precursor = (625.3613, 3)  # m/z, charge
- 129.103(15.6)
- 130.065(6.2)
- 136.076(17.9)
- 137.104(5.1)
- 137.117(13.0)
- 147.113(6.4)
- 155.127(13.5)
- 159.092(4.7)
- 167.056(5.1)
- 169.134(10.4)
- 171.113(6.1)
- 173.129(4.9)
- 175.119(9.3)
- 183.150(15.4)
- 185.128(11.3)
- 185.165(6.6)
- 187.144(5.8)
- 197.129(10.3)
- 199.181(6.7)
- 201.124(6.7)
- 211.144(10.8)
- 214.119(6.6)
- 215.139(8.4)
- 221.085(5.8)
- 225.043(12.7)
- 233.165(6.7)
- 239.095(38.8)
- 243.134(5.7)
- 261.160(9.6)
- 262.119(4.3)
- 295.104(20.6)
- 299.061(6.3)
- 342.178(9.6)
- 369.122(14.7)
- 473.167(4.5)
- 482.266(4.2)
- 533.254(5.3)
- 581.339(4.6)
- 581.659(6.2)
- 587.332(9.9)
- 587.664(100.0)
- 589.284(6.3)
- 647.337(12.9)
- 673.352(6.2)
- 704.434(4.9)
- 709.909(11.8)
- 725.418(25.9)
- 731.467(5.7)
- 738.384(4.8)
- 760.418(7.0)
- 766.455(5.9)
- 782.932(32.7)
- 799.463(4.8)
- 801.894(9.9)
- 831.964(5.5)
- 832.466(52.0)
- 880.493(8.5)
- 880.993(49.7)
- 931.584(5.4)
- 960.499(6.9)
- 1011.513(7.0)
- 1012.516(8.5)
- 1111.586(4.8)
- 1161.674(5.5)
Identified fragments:
* 155.127 = y1+ +K(+8)
* 799.463 = y7+
* 725.418 = y12++
* 782.932 = y13++ +D
* 832.466 = y14++ +V
* 880.993 = y15++ +P
* 587.664 = y15+++
* 211.144 = b2+ +LP
* 704.434 = b6+
* 137.117 = y1-H2O+
* 233.165 = y4-NH3++
* 183.150 = a2+
Best candidate: LPVDLR(+10)ELESETLTLK(+8)
P(correct): 90%
Modifications: a heavy SILAC label on R6 and a heavy SILAC label on K16
Molecular formula: C70[13C]12H142N14[15N]6O28
Calculated mass: 1873.0527 Da
Backbone bonds with an ion: 7 of 15
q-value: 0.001
From protein: Transcription termination factor 5, mitochondrial (mTerf5, Q9VEB4)
Stretches of unproven order: L5-R6, E7-E9, S10-L15

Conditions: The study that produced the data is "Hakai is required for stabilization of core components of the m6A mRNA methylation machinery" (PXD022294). Organism of origin: Drosophila melanogaster. Experimental condition: strain: S2R+; material: cells; silac mix: Hakai knockdown (heavy) vs lacZ control knockdown (light), forward. Protease for the digest: trypsin. Instrument and fragmentation method: Q Exactive Plus, HCD.